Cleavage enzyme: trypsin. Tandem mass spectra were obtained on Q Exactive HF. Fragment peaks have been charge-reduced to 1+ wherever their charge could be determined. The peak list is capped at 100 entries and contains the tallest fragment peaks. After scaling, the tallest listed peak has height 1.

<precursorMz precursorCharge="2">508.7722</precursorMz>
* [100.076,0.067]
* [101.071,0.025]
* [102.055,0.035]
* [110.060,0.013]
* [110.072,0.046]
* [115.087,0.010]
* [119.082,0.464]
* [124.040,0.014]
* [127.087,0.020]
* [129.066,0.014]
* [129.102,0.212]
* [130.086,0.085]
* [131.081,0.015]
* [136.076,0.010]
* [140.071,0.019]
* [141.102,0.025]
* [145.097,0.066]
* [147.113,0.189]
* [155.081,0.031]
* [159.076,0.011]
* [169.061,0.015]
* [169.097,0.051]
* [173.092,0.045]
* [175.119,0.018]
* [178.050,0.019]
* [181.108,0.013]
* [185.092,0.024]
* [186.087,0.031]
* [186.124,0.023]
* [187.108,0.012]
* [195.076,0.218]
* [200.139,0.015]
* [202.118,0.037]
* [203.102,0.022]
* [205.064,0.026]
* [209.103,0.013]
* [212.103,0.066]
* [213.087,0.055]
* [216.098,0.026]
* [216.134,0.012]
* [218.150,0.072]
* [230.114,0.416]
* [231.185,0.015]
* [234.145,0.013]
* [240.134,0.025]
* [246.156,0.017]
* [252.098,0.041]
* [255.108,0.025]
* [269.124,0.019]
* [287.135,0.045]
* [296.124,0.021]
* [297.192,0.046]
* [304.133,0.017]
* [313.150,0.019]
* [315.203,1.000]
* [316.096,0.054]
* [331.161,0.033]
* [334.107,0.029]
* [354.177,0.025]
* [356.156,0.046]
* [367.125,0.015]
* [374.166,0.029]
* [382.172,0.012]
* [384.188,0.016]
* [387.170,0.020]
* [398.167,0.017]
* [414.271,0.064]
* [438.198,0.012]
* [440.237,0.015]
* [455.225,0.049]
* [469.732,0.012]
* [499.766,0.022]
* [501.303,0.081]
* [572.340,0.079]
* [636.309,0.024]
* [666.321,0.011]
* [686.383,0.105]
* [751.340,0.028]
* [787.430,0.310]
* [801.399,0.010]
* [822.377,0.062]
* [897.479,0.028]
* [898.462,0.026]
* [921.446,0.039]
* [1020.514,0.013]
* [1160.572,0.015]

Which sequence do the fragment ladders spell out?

The neutral mass is 1015.530 Da for the 2+ precursor at m/z 508.7722.

From the C-terminus, the y series, with water plus one proton (19.018) as its origin:
y1 147.113: +128.095 = K
y2 218.150: +71.037 = A
y3 315.203: +97.053 = P
y4 414.271: +99.068 = V
y5 501.303: +87.032 = S
y6 572.340: +71.037 = A
y7 686.383: +114.043 = N
y8 787.430: +101.047 = T
MH+ exceeds the last y ion by 229.11, corresponding to a gap that fits Q + T (order open)

b ions in order from the N-terminus, measured from a proton (1.007):
b2 230.114: +229.107 = a gap that fits Q + T (order open)
b3 331.161: +101.047 = T

These steps get as far as [gap 229.107]TNASVPAK, leaving the gaps open.

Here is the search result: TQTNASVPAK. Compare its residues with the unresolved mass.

- TQ: calculated 229.106, observed 229.107
Total: 1015.530 Da calculated, 1015.530 Da from the precursor.

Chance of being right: 99%
Peak annotations: Imm-Q 101.07 | y1-H2O 129.10 | y1-NH3 130.09 | int AS-CO 131.08 | int PA-CO 141.10 | y1 147.11 | int AS 159.08 | int PA 169.10 | int NA 186.09 | int SV 187.11 | y2-H2O 200.14 | a2 202.12 | b2-H2O 212.10 | b2-NH3 213.09 | int TN 216.10 | y2 218.15 | b2 230.11 | int TNA-H2O 269.12 | int TNA 287.14 | y3-H2O 297.19 | b3-H2O 313.15 | y3 315.20 | b3 331.16 | int TNAS 374.17 | y4 414.27 | precursor-H2O++ 499.77 | y5 501.30 | y6 572.34 | y7 686.38 | y8 787.43 | y9-H2O 897.48 | y9-NH3 898.46